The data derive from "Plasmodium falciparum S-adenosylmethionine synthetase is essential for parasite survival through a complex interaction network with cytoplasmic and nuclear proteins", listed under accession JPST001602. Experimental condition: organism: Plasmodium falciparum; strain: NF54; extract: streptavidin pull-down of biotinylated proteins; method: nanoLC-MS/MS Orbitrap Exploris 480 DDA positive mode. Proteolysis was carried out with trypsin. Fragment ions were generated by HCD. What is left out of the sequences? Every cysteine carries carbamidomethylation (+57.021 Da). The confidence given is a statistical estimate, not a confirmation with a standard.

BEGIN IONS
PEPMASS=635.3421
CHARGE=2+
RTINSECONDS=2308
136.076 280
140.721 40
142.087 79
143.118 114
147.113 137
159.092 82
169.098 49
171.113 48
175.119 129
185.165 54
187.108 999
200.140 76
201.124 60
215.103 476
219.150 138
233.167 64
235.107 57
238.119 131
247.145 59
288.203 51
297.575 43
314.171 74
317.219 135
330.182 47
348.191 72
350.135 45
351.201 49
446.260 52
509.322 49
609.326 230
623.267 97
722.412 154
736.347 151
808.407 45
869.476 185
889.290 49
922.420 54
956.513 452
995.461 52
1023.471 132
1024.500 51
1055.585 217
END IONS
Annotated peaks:
m/z 147.113: y1 +K
m/z 317.219: y3 +GI
m/z 446.260: y4 +E
m/z 609.326: y5 +Y
m/z 722.412: y6 +I
m/z 869.476: y7 +F
m/z 956.513: y8 +S
m/z 1055.585: y9 +V
m/z 215.103: b2 +DV
m/z 314.171: b3 +V
m/z 187.108: a2
m/z 143.118: internal-GI-CO
m/z 171.113: internal-GI
m/z 235.107: internal-SF
m/z 330.182: internal-SFI-H2O
m/z 348.191: internal-SFI
m/z 350.135: internal-YEG
m/z 136.076: Imm-Y
Interpretation: DVVSFIYEGIK (near certain)
PTMs: none | Elemental formula: C60H92N12O18 | Calculated mass: 1268.6653 Da | Intensity explained: 68% | Bond coverage: 8 of 10 | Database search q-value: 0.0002